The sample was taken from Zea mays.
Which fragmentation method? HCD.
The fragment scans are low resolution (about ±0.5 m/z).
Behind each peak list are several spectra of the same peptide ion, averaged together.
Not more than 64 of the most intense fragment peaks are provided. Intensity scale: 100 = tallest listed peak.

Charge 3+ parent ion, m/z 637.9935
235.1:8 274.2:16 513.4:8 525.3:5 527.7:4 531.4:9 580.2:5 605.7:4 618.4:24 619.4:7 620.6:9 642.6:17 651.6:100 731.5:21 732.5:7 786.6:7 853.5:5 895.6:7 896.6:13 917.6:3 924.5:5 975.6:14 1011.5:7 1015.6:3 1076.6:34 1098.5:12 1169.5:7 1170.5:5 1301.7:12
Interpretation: GVPLEDPKTEDLSQEVR
Confidence: probable
Theoretical neutral mass: 1910.9585 Da
Explained intensity: 72%
Backbone bonds with an ion: 7 of 16
Labelled peaks: 651.6 (y(11)^2); 1076.6 (y(9)); 618.4 (y(5)); 731.5 (y(6)); 642.6 (y(11)-18^2); 274.2 (y(2)); 975.6 (y(8)); 1301.7 (y(11)); 531.4 (y(4)); 513.4 (y(4)-18); 619.4 (y(5) iso1); 732.5 (y(6) iso1)